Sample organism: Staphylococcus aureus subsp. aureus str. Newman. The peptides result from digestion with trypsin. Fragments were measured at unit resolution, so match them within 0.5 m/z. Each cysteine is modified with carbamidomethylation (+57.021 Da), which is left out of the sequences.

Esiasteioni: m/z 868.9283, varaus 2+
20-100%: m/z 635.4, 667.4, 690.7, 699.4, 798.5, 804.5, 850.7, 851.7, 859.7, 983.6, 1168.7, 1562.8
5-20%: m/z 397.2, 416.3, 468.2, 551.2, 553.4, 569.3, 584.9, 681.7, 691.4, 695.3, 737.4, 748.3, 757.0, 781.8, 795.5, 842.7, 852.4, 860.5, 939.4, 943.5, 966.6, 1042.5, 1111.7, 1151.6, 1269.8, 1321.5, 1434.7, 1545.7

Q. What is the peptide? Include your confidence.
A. [-17.0265]-QIDGATGQNAMNHIKR, 99%

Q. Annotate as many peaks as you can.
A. [(416.3, "y3 +IKR"), (553.4, "y4 +H"), (667.4, "y5 +N"), (798.5, "y6 +M"), (983.6, "y8 +NA"), (1111.7, "y9 +Q"), (1168.7, "y10 +G"), (584.9, "y10²⁺"), (1269.8, "y11 +T"), (635.4, "y11²⁺"), (699.4, "y13²⁺ +GA"), (757.0, "y14²⁺ +D"), (397.2, "b4"), (468.2, "b5 +A"), (569.3, "b6 +T"), (939.4, "b10"), (1321.5, "b13 +MNH"), (1434.7, "b14 +I"), (1562.8, "b15 +K"), (781.8, "b15²⁺"), (852.4, "y7-NH3"), (966.6, "y8-NH3"), (1151.6, "y10-NH3"), (690.7, "y13-H2O²⁺"), (804.5, "y15-H2O²⁺"), (551.2, "b6-H2O"), (737.4, "b8-NH3"), (1545.7, "b15-NH3"), (1042.5, "a11"), (859.7, "prec-H2O²⁺")]

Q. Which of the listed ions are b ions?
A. b4, b5, b6, b10, b13, b14 and b15.

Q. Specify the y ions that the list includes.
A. y3, y4, y5, y6, y8, y9, y10, y11, y13 and y14.

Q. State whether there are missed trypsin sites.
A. After K15; 1 in total.